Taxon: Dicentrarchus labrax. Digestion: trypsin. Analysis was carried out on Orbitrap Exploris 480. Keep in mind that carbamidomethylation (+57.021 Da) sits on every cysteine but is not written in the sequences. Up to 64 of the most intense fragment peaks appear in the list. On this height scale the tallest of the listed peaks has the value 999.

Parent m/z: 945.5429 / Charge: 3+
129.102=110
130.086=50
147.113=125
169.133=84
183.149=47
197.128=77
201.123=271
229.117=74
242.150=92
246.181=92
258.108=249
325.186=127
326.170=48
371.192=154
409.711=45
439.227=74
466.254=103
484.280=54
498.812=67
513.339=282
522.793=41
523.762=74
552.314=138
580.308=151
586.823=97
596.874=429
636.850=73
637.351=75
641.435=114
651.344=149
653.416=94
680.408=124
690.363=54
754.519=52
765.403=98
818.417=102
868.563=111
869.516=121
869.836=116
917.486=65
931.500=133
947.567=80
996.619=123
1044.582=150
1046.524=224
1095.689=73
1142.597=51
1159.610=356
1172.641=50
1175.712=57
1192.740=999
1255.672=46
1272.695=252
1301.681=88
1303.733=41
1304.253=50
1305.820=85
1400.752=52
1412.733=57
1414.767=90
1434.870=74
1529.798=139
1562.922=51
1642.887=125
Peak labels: y1 +K 147.113; y2 +V 246.181; y5 +PAV 513.339; y6 +K 641.435; y7 +L 754.519; y8 +N 868.563; y9 +Q 996.619; y9 2+ 498.812; y10 +V 1095.689; y11 +P 1192.740; y11 2+ 596.874; y12 +L 1305.820; y12 2+ 653.416; y13 +E 1434.870; y14 +Q 1562.922; b2 +DI 229.117; b3 +P 326.170; b6 +INH 690.363; b8 +NL 917.486; b9 +E 1046.524; b9 2+ 523.762; b10 +L 1159.610; b10 2+ 580.308; b11 +I 1272.695; b11 2+ 636.850; b12 +Q 1400.752; b13 +E 1529.798; b13 2+ 765.403; b14 +L 1642.887; y1-H2O 129.102; y1-NH3 130.086; y11-NH3 1175.712; b11-NH3 1255.672; a2 201.123; internal PV-CO 169.133; internal PV 197.128; internal IQ 242.150; internal QE 258.108; internal PIN 325.186; internal IQE 371.192; internal PVQN 439.227; internal ELIQ 484.280; internal PVQNL 552.314; internal PVQNLK 680.408; b11 2+ M+1 637.351
Putative peptide: DIPINHNLELIQELPVQNLKPAVVK
Estimated probability: 0.99
Modifications: none; Formula: C129H216N34O37; Calculated monoisotopic mass: 2833.6066 Da; Intensity explained: 80%; Stretches of unproven order: D1-I2, I4-H6, N7-L8, P21-V23